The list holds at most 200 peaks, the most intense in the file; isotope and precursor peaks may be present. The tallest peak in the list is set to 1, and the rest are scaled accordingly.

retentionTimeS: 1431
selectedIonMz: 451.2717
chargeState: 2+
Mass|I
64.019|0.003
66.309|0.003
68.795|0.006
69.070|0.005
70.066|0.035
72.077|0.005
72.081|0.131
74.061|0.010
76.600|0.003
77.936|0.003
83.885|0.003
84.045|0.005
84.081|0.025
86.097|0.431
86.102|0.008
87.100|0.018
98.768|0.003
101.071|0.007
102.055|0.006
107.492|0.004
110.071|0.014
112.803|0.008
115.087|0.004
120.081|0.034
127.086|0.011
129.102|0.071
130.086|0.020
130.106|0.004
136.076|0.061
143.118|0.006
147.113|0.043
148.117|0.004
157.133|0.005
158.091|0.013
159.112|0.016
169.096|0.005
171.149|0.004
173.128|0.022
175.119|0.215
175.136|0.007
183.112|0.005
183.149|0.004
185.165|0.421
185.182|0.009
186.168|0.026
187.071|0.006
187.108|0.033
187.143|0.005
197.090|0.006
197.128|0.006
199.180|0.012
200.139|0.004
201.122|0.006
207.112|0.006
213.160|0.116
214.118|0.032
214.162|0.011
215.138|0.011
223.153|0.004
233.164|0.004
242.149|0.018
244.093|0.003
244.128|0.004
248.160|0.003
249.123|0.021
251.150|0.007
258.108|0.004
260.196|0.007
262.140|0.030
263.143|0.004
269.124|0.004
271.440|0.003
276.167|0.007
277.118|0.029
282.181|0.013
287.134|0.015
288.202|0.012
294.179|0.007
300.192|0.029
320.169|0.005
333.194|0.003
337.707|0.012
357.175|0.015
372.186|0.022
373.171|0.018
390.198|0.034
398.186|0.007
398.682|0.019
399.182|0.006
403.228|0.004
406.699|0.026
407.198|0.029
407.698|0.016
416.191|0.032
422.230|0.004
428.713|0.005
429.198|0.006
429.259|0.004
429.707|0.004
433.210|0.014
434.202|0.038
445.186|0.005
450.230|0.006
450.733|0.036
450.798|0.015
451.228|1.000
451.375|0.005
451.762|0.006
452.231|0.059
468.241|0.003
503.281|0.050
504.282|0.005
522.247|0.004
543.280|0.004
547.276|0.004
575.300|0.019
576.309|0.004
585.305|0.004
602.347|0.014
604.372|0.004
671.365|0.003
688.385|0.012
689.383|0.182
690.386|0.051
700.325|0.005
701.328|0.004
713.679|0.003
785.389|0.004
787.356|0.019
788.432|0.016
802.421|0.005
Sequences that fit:
1. LVSVIQDK	confident, 99%
Formula: C40H72N10O13
Monoisotopic mass: 900.5280 Da
Mass error: +0.9 ppm
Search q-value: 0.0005
Source protein: Alanine--tRNA ligase (PSYICH_LOCUS14923, A0A9P0DFT0)
What each peak is: 72.081 is imm(V); 84.045 is imm(Q-NH3); 84.081 is imm(K-NH3); 86.097 is imm(L/I); 87.100 is imm(L/I) isotope; 101.071 is imm(Q); 129.102 is y1-H2O+; 130.086 is y1-NH3+; 130.106 is y1-H2O+ isotope; 147.113 is y1+; 148.117 is y1+ isotope; 159.112 is internal VS-CO; 169.096 is internal VS-H2O; 185.165 is a2+; 186.168 is a2+ isotope; 187.108 is internal VS; 213.160 is b2+; 214.162 is b2+ isotope; 242.149 is internal IQ; 244.093 is internal QD; 244.128 is y2-H2O+; 262.140 is y2+; 263.143 is y2+ isotope; 282.181 is b3-H2O+; 300.192 is b3+; 357.175 is internal IQD; 372.186 is y3-H2O+; 373.171 is y3-NH3+; 390.198 is y3+; 503.281 is y4+; 504.282 is y4+ isotope; 602.347 is y5+; 671.365 is y6-H2O+; 689.383 is y6+; 690.386 is y6+ isotope

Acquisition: This one is from Psylliodes chrysocephalus. Conditions of this sample: material: whole body, adult females (pool of 4). The peptides come from proteins digested with trypsin. The measurements used Q Exactive as the mass spectrometer and HCD for fragmentation.